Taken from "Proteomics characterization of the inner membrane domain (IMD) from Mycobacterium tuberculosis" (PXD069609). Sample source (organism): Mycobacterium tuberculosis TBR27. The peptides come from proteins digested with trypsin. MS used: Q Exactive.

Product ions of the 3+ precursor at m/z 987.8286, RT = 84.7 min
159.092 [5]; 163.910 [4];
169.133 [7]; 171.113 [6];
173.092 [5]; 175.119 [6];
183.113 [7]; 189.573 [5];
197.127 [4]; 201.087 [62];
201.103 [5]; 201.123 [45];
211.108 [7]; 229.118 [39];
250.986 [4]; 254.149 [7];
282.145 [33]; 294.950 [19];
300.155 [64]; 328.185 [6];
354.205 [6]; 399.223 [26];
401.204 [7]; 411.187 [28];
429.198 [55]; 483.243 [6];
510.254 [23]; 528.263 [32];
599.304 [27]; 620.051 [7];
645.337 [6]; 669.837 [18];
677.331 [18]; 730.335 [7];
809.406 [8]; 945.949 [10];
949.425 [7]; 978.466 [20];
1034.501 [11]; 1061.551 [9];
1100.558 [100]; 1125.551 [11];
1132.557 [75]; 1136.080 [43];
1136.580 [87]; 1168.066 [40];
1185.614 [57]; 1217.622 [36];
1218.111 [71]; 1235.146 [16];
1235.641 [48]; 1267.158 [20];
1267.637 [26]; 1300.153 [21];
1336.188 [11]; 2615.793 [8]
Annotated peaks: imm. W 159.092 | internal PV-CO 169.133 | internal VA 171.113 | internal TA 173.092 | y1 175.119 | internal PV 197.127 | internal AE 201.087 | a2 201.123 | b2-H2O 211.108 | b2 229.118 | b3-H2O 282.145 | b3 300.155 | internal EVV 328.185 | internal VAEV 399.223 | a4 401.204 | b4-H2O 411.187 | b4 429.198 | b5-H2O 510.254 | b5 528.263 | y11-CH4SO(2+) 645.337 | y11(2+) 677.331 | y18(2+) 1034.501 | b20(2+) 1061.551 | y20-CH4SO(2+) 1100.558 | y9 1125.551 | y20(2+) 1132.557 | y21-CH4SO(2+) 1136.080 | y21-CH4SO(2+) iso1 1136.580 | y21(2+) 1168.066 | y22-CH4SO(2+) 1185.614 | y22(2+) 1217.622 | y22(2+) iso1 1218.111 | y23-CH4SO(2+) 1235.146 | y23(2+) 1267.158
ID: EVAEVVAPVLGWTAADIDREVANYM(+15.99)AR (very likely)
Formula: C130H205N35O42S | Theoretical neutral mass: 2960.4702 Da | Error: -2.1 ppm | Share of listed intensity explained: 79% | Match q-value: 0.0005 | Source protein: Glycerol-3-phosphate dehydrogenase 2 (glpD2, P9WN79) | Organism: Mycobacterium tuberculosis | Measured neutral mass: 2960.464 Da